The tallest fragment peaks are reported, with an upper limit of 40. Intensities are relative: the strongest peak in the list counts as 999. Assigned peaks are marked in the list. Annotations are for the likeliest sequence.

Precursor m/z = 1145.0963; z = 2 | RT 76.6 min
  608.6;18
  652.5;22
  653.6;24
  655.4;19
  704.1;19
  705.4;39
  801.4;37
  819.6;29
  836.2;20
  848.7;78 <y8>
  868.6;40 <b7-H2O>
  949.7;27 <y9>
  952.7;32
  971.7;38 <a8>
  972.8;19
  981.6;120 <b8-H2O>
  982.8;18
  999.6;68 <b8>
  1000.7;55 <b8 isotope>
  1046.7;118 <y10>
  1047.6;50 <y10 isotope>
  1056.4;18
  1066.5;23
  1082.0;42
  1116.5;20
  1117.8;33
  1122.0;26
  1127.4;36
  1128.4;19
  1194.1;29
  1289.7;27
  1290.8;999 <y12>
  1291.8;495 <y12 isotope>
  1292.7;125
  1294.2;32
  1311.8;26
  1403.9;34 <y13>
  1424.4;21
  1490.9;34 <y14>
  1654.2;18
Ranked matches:
* FPLDYYSIPFPTPTTPLTGR[Label:13C(6)] (highly likely, 90%)
Modifications: a heavy SILAC label on R20; Calculated mass: 2288.1824 Da; Precursor error: -1.9 ppm; Intensity explained: 73%; Bonds covered: 6 of 19; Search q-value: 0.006; From protein: Ubiquitin-associated protein 2-like (UBAP2L, Q14157); Location: 830-849; Stretches of unproven order: F1-Y6, P9-F10, P13-R20

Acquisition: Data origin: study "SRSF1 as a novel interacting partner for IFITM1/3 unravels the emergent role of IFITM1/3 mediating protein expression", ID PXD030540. Taxonomy: Homo sapiens. Sample details: strain: SiHa; material: cell lysate streptavidin pull-down eluate; time: 24 h after transfection; extract: streptavidin affinity purification; silac mix: SBP-IFITM1 pull-down vs SBP-empty vector pull-down. Protease: trypsin. Measured on LTQ Orbitrap Elite (CID). Fragment m/z values are accurate only to about 0.5.